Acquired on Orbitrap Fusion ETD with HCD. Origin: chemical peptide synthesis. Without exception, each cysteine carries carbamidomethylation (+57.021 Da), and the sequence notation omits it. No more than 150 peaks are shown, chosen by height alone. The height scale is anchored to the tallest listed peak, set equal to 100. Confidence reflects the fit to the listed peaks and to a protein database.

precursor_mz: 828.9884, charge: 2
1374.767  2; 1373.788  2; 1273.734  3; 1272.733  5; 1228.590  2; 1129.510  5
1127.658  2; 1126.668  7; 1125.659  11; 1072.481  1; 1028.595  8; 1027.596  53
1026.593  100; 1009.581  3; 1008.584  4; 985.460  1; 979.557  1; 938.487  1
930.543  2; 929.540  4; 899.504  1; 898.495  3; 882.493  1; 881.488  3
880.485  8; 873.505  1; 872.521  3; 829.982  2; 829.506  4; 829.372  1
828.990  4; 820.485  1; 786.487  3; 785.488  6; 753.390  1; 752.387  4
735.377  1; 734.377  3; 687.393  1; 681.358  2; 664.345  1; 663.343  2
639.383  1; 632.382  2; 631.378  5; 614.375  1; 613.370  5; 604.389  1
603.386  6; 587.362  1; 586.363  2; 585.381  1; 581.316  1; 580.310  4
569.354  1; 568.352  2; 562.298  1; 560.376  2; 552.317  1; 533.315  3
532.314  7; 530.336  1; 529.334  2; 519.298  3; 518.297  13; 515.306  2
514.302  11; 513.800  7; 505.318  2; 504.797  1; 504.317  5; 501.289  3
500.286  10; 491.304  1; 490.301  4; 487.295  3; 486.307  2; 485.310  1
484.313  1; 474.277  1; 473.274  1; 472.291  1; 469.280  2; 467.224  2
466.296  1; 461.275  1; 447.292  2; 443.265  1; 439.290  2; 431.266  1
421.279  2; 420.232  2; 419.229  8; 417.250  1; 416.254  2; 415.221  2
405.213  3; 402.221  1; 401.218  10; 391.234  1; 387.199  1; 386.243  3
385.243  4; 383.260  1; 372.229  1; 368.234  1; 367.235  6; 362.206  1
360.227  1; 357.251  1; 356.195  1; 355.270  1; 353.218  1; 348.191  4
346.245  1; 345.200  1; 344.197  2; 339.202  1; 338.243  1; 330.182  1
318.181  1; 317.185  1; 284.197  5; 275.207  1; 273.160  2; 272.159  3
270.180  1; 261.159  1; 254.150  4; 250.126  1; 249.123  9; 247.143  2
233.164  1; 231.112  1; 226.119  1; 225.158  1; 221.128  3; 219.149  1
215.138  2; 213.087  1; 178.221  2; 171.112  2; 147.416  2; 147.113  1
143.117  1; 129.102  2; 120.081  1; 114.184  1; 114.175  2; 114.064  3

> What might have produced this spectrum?
LGITFVPGSPQLTAKK
Match confidence: 0.99

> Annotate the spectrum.
120.081 is imm. F; 129.102 is y1-H2O; 143.117 is a2; 147.113 is y1; 171.112 is b2; 215.138 is internal IT; 219.149 is internal FV-CO; 221.128 is internal TF-CO; 226.119 is internal PQ; 231.112 is internal TF-H2O; 247.143 is internal FV; 249.123 is internal TF; 250.126 is internal TF iso1; 254.150 is internal VPG; 272.159 is internal GIT; 275.207 is y2; 284.197 is b3; 330.182 is internal TFV-H2O; 339.202 is internal PQL; 344.197 is internal FVP; 345.200 is internal FVP iso1; 346.245 is y3; 348.191 is internal TFV; 357.251 is a4; 362.206 is internal ITF; 367.235 is b4-H2O; 368.234 is b4-H2O iso1; 385.243 is b4; 401.218 is internal FVPG; 402.221 is internal FVPG iso1; 419.229 is internal GITF; 420.232 is internal GITF iso1; 447.292 is y4; 461.275 is internal ITFV; 467.224 is internal PGSPQ; 504.317 is a5; 504.797 is y10-H2O++; 505.318 is a5 iso1; 513.800 is y10++; 514.302 is b5-H2O; 515.306 is b5-H2O iso1; 532.314 is b5; 533.315 is b5 iso1; 560.376 is y5; 580.310 is internal PGSPQL; 581.316 is internal PGSPQL iso1; 603.386 is a6; 604.389 is a6 iso1; 613.370 is b6-H2O; 614.375 is b6-H2O iso1; 631.378 is b6; 632.382 is b6 iso1; 639.383 is internal PQLTAK; 687.393 is y13++; 785.488 is y7; 786.487 is y7 iso1; 828.990 is prec++; 929.540 is y9; 930.543 is y9 iso1; 1008.584 is y10-H2O; 1009.581 is y10-H2O iso1; 1026.593 is y10; 1027.596 is y10 iso1; 1028.595 is y10 iso2; 1125.659 is y11; 1126.668 is y11 iso1; 1127.658 is y11 iso2; 1272.733 is y12; 1273.734 is y12 iso1; 1373.788 is y13

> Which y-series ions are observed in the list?
y1, y2, y3, y4, y5, y7, y9, y10, y11, y12 and y13.

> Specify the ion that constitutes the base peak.
m/z 1026.593 is identified as y10, representing the last 10 residues (PGSPQLTAKK), charge 1+.

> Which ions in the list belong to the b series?
b2, b3, b4, b5 and b6.